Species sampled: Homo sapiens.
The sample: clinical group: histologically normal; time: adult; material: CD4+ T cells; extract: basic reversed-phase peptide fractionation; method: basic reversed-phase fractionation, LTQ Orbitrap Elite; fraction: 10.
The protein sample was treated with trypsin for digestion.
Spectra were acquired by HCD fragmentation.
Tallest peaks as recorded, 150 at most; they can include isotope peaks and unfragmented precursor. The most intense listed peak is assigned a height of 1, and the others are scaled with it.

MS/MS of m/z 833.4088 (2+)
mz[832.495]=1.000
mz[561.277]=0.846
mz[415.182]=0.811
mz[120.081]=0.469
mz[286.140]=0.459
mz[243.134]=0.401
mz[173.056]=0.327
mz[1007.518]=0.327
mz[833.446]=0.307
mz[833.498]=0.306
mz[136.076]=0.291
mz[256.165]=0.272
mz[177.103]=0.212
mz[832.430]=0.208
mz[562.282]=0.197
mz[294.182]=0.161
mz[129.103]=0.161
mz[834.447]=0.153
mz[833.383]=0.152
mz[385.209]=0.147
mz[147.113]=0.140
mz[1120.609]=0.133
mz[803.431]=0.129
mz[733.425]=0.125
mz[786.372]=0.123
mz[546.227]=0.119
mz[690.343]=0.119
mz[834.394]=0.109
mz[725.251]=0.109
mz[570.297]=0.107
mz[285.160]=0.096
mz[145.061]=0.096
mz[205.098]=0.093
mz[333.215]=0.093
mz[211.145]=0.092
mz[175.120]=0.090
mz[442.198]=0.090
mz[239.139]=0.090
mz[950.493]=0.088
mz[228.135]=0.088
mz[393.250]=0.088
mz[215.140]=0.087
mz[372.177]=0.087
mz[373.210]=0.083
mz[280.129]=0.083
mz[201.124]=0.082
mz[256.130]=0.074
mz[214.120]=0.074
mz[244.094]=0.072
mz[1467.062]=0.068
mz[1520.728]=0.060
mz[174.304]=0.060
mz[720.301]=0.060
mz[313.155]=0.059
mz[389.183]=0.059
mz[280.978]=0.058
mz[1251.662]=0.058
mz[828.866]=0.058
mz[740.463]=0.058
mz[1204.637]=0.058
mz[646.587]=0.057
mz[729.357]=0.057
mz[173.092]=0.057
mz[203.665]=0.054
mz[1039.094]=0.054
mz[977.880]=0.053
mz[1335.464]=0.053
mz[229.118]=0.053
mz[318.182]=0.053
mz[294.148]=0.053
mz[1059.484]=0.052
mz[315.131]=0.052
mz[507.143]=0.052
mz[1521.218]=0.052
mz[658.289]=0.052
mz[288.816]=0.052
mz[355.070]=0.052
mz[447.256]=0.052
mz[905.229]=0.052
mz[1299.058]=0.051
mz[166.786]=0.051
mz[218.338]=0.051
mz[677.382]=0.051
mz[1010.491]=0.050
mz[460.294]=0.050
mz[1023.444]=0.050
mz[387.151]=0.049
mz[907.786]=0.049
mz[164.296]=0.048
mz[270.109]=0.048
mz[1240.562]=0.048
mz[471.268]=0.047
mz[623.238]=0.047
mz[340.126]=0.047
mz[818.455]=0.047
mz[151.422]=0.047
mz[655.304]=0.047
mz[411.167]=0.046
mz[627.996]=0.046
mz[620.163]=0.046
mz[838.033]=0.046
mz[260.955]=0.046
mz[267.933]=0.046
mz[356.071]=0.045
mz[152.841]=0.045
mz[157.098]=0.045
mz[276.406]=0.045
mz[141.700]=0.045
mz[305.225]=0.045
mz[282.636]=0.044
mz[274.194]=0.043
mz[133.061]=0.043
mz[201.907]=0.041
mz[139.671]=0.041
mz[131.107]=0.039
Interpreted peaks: 147.11 y1, 333.22 y3, 447.26 y4, 690.34 y6, 803.43 y7, 950.49 y8, 1007.52 y9, 1120.61 y10, 1251.66 y11, 173.06 b1, 286.14 b2, 415.18 b3, 546.23 b4, 129.10 y1-H2O, 145.06 a1, 318.18 int IGF, 120.08 imm. F
Suggested sequence: [Carbamyl]-ELEMIGFIENNVSK [confident, 99%]
Formula: C72H116N18O25S
Calculated monoisotopic mass: 1664.8080 Da
Intensity explained: 27%
Backbone bonds with an ion: 11 of 13
Protein: Pachytene checkpoint protein 2 homolog (TRIP13, Q15645)
Position in protein: 355-368
Protein's organism: Homo sapiens
Observed mass: 1664.803 Da
Order not fixed by the main ion series: E9-N10, V12-S13